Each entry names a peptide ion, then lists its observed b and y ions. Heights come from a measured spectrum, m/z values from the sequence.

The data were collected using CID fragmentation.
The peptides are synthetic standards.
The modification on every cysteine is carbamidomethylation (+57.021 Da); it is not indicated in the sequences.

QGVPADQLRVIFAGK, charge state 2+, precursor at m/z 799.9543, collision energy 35
```text
m/z=285.16, I=3 [b3+]
m/z=422.24, I=6 [y4+]
m/z=516.32, I=8 [y9++]
m/z=535.32, I=6 [y5+]
m/z=568.27, I=6 [b6+]
m/z=609.35, I=3 [y11++]
m/z=634.39, I=6 [y6+]
m/z=657.88, I=28 [y12++]
m/z=662.87, I=3 [b12++]
m/z=696.33, I=3 [b7+]
m/z=698.39, I=6 [b13++]
m/z=707.41, I=11 [y13++]
m/z=726.90, I=8 [b14++]
m/z=735.92, I=14 [y14++]
m/z=790.49, I=100 [y7+]
m/z=903.58, I=3 [y8+]
m/z=1031.64, I=8 [y9+]
m/z=1064.58, I=3 [b10+]
m/z=1177.67, I=6 [b11+]
m/z=1314.75, I=11 [y12+]
m/z=1324.74, I=6 [b12+]
```

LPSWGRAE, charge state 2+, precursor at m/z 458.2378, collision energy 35
```text
m/z=211.14, I=10 [b2+]
m/z=219.10, I=1 [y2+]
m/z=298.18, I=4 [b3+]
m/z=349.19, I=1 [b6++]
m/z=353.17, I=8 [y6++]
m/z=375.20, I=2 [y3+]
m/z=384.71, I=2 [b7++]
m/z=401.70, I=100 [y7++]
m/z=432.22, I=19 [y4+]
m/z=484.26, I=3 [b4+]
m/z=618.30, I=12 [y5+]
m/z=697.38, I=1 [b6+]
m/z=705.33, I=31 [y6+]
m/z=802.38, I=7 [y7+]
```

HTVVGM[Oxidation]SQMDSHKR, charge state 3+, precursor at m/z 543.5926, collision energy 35
```text
m/z=175.12, I=12 [y1+]
m/z=239.11, I=25 [b2+]
m/z=264.16, I=19 [y4++]
m/z=303.21, I=6 [y2+]
m/z=494.27, I=19 [b5+]
m/z=527.30, I=25 [y4+]
m/z=596.76, I=12 [y10++]
m/z=641.31, I=12 [b6+]
m/z=642.33, I=25 [y5+]
m/z=646.30, I=25 [y11++]
m/z=663.78, I=12 [b12++]
m/z=695.83, I=100 [y12++]
m/z=727.83, I=31 [b13++]
m/z=746.36, I=62 [y13++]
m/z=773.37, I=12 [y6+]
```

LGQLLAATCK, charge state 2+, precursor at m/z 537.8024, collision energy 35
```text
m/z=171.11, I=3 [b2+]
m/z=299.17, I=33 [b3+]
m/z=307.14, I=11 [y2+]
m/z=408.19, I=44 [y3+]
m/z=412.26, I=29 [b4+]
m/z=452.75, I=19 [y8++]
m/z=479.23, I=58 [y4+]
m/z=481.26, I=4 [y9++]
m/z=525.34, I=52 [b5+]
m/z=550.27, I=100 [y5+]
m/z=596.38, I=32 [b6+]
m/z=663.35, I=73 [y6+]
m/z=667.41, I=20 [b7+]
m/z=768.46, I=6 [b8+]
m/z=776.43, I=38 [y7+]
m/z=904.49, I=3 [y8+]
m/z=928.49, I=5 [b9+]
m/z=961.51, I=8 [y9+]
```

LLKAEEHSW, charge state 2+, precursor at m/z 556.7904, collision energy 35
```text
m/z=205.10, I=9 [y1+]
m/z=227.18, I=11 [b2+]
m/z=278.18, I=2 [b5++]
m/z=279.62, I=1 [y4++]
m/z=292.13, I=28 [y2+]
m/z=342.70, I=4 [b6++]
m/z=355.27, I=10 [b3+]
m/z=411.23, I=16 [b7++]
m/z=426.31, I=23 [b4+]
m/z=429.19, I=12 [y3+]
m/z=443.71, I=100 [y7++]
m/z=454.75, I=63 [b8++]
m/z=500.25, I=26 [y8++]
m/z=558.23, I=2 [y4+]
m/z=684.39, I=9 [b6+]
m/z=687.27, I=14 [y5+]
m/z=758.31, I=63 [y6+]
m/z=821.45, I=34 [b7+]
m/z=886.41, I=47 [y7+]
m/z=908.48, I=14 [b8+]
m/z=999.49, I=2 [y8+]
```

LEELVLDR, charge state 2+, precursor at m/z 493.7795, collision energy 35
```text
m/z=175.12, I=4 [y1+]
m/z=243.13, I=46 [b2+]
m/z=290.15, I=14 [y2+]
m/z=372.18, I=22 [b3+]
m/z=403.23, I=51 [y3+]
m/z=437.24, I=3 [y7++]
m/z=485.26, I=38 [b4+]
m/z=502.30, I=41 [y4+]
m/z=584.33, I=22 [b5+]
m/z=615.38, I=29 [y5+]
m/z=697.41, I=8 [b6+]
m/z=744.43, I=100 [y6+]
m/z=812.44, I=3 [b7+]
m/z=873.47, I=5 [y7+]
```

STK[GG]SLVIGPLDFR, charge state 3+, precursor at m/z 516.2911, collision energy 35
```text
m/z=189.09, I=2 [b2+]
m/z=322.19, I=12 [y2+]
m/z=324.18, I=76 [y5++]
m/z=352.69, I=50 [y6++]
m/z=365.71, I=9 [b6++]
m/z=409.23, I=55 [y7++]
m/z=422.25, I=29 [b7++]
m/z=431.22, I=3 [b3+]
m/z=437.21, I=32 [y3+]
m/z=450.76, I=57 [b8++]
m/z=458.77, I=6 [y8++]
m/z=499.29, I=2 [b9++]
m/z=550.30, I=6 [y4+]
m/z=555.83, I=3 [b10++]
m/z=558.82, I=4 [y10++]
m/z=613.34, I=5 [b11++]
m/z=631.34, I=7 [b5+]
m/z=647.35, I=100 [y5+]
m/z=679.89, I=15 [y11++]
m/z=704.37, I=61 [y6+]
m/z=730.41, I=44 [b6+]
m/z=817.46, I=13 [y7+]
m/z=843.49, I=22 [b7+]
m/z=900.51, I=16 [b8+]
```

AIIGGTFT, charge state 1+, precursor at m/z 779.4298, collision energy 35
```text
m/z=267.13, I=2 [y2+]
m/z=355.23, I=11 [b4+]
m/z=412.26, I=9 [b5+]
m/z=425.20, I=7 [y4+]
m/z=482.22, I=24 [y5+]
m/z=513.30, I=50 [b6+]
m/z=595.31, I=80 [y6+]
m/z=660.37, I=100 [b7+]
```

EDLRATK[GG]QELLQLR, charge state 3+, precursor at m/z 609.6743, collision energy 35
```text
m/z=245.08, I=2 [b2+]
m/z=288.20, I=5 [y2+]
m/z=358.16, I=2 [b3+]
m/z=416.26, I=13 [y3+]
m/z=450.27, I=3 [y7++]
m/z=464.75, I=5 [b7++]
m/z=514.26, I=6 [b4+]
m/z=528.78, I=23 [b8++]
m/z=529.35, I=32 [y4+]
m/z=571.34, I=27 [y8++]
m/z=585.30, I=22 [b5+]
m/z=593.30, I=14 [b9++]
m/z=621.86, I=2 [y9++]
m/z=642.43, I=26 [y5+]
m/z=649.84, I=21 [b10++]
m/z=657.38, I=2 [y10++]
m/z=686.35, I=8 [b6+]
m/z=706.38, I=9 [b11++]
m/z=735.43, I=8 [y11++]
m/z=770.41, I=100 [b12++]
m/z=771.47, I=21 [y6+]
m/z=791.97, I=8 [y12++]
m/z=826.95, I=5 [b13++]
m/z=849.49, I=1 [y13++]
m/z=899.53, I=12 [y7+]
m/z=928.48, I=2 [b7+]
```

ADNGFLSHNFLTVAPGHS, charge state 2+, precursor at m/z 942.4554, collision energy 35
```text
m/z=300.13, I=2 [y3+]
m/z=397.18, I=50 [y4+]
m/z=468.22, I=32 [y5+]
m/z=505.20, I=1 [b5+]
m/z=567.29, I=4 [y6+]
m/z=618.29, I=1 [b6+]
m/z=668.34, I=12 [y7+]
m/z=690.36, I=2 [y13++]
m/z=705.32, I=1 [b7+]
m/z=781.42, I=7 [y8+]
m/z=792.40, I=3 [y15++]
m/z=842.38, I=7 [b8+]
m/z=849.42, I=39 [y16++]
m/z=889.93, I=23 [b17++]
m/z=906.94, I=1 [y17++]
m/z=928.49, I=5 [y9+]
m/z=956.42, I=5 [b9+]
m/z=1042.53, I=9 [y10+]
m/z=1103.49, I=9 [b10+]
m/z=1179.59, I=11 [y11+]
m/z=1216.57, I=25 [b11+]
m/z=1266.62, I=18 [y12+]
m/z=1317.62, I=7 [b12+]
m/z=1379.71, I=6 [y13+]
m/z=1416.69, I=46 [b13+]
m/z=1487.73, I=100 [b14+]
m/z=1641.80, I=3 [b16+]
```

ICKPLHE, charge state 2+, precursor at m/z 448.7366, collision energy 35
```text
m/z=148.06, I=3 [y1+]
m/z=274.12, I=49 [b2+]
m/z=285.12, I=12 [y2+]
m/z=312.18, I=3 [y5++]
m/z=375.21, I=50 [b6++]
m/z=392.19, I=75 [y6++]
m/z=398.20, I=4 [y3+]
m/z=402.22, I=4 [b3+]
m/z=495.26, I=46 [y4+]
m/z=499.27, I=1 [b4+]
m/z=612.35, I=3 [b5+]
m/z=623.35, I=100 [y5+]
m/z=749.41, I=7 [b6+]
m/z=783.38, I=22 [y6+]
```

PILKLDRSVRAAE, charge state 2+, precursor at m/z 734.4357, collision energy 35
```text
m/z=211.14, I=4 [b2+]
m/z=324.23, I=13 [b3+]
m/z=394.72, I=10 [y7++]
m/z=446.24, I=10 [y4+]
m/z=452.32, I=10 [b4+]
m/z=508.78, I=3 [y9++]
m/z=511.82, I=3 [b9++]
m/z=545.30, I=12 [y5+]
m/z=565.41, I=13 [b5+]
m/z=572.83, I=21 [y10++]
m/z=589.87, I=63 [b10++]
m/z=625.39, I=21 [b11++]
m/z=629.37, I=24 [y11++]
m/z=632.34, I=28 [y6+]
m/z=660.91, I=98 [b12++]
m/z=680.43, I=97 [b6+]
m/z=685.91, I=12 [y12++]
m/z=788.44, I=100 [y7+]
m/z=836.54, I=13 [b7+]
m/z=903.46, I=3 [y8+]
m/z=923.57, I=4 [b8+]
m/z=1016.55, I=3 [y9+]
m/z=1022.64, I=13 [b9+]
m/z=1144.64, I=3 [y10+]
m/z=1320.81, I=3 [b12+]
```

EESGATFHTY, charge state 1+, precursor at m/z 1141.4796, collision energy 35
```text
m/z=403.15, I=2 [b4+]
m/z=420.19, I=41 [y3+]
m/z=567.26, I=15 [y4+]
m/z=575.23, I=3 [b6+]
m/z=668.30, I=15 [y5+]
m/z=722.30, I=4 [b7+]
m/z=739.34, I=4 [y6+]
m/z=796.36, I=14 [y7+]
m/z=859.36, I=81 [b8+]
m/z=883.39, I=41 [y8+]
m/z=960.41, I=100 [b9+]
m/z=1012.44, I=6 [y9+]
```

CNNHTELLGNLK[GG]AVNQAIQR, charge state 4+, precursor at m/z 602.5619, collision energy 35
```text
m/z=175.12, I=3 [y1+]
m/z=208.63, I=2 [y3++]
m/z=244.15, I=4 [y4++]
m/z=275.08, I=2 [b2+]
m/z=303.18, I=23 [y2+]
m/z=308.18, I=2 [y5++]
m/z=314.12, I=9 [b5++]
m/z=365.20, I=15 [y6++]
m/z=378.64, I=12 [b6++]
m/z=381.22, I=3 [y9+++]
m/z=389.12, I=3 [b3+]
m/z=414.74, I=12 [y7++]
m/z=416.26, I=75 [y3+]
m/z=435.18, I=34 [b7++]
m/z=450.26, I=7 [y8++]
m/z=456.93, I=5 [y11+++]
m/z=475.94, I=7 [y12+++]
m/z=487.30, I=84 [y4+]
m/z=491.72, I=62 [b8++]
m/z=503.58, I=8 [b12+++]
m/z=513.63, I=12 [y13+++]
m/z=520.23, I=27 [b9++]
m/z=526.18, I=10 [b4+]
m/z=527.26, I=17 [b13+++]
m/z=551.32, I=10 [y14+++]
m/z=560.28, I=18 [b14+++]
m/z=571.33, I=93 [y9++]
m/z=577.26, I=53 [b10++]
m/z=594.34, I=50 [y15+++]
m/z=615.36, I=30 [y5+]
m/z=627.23, I=3 [b5+]
m/z=627.87, I=30 [y10++]
m/z=633.80, I=67 [b11++]
m/z=640.98, I=40 [b16+++]
m/z=664.66, I=29 [b17+++]
m/z=673.71, I=3 [y17+++]
m/z=684.89, I=30 [y11++]
m/z=702.36, I=4 [b18+++]
m/z=711.72, I=18 [y18+++]
m/z=713.40, I=100 [y12++]
m/z=729.40, I=42 [y6+]
m/z=745.04, I=6 [b19+++]
m/z=749.74, I=3 [y19+++]
m/z=754.87, I=21 [b12++]
m/z=756.27, I=20 [b6+]
m/z=769.94, I=44 [y13++]
m/z=790.39, I=17 [b13++]
m/z=826.48, I=21 [y14++]
m/z=828.47, I=12 [y7+]
m/z=839.92, I=27 [b14++]
m/z=869.36, I=43 [b7+]
m/z=891.01, I=6 [y15++]
m/z=896.94, I=7 [b15++]
m/z=899.51, I=14 [y8+]
m/z=941.53, I=1 [y16++]
m/z=960.97, I=6 [b16++]
m/z=982.44, I=15 [b8+]
m/z=996.49, I=14 [b17++]
m/z=1010.06, I=2 [y17++]
m/z=1039.46, I=6 [b9+]
m/z=1053.03, I=1 [b18++]
m/z=1124.10, I=1 [y19++]
m/z=1153.51, I=3 [b10+]
m/z=1266.59, I=4 [b11+]
```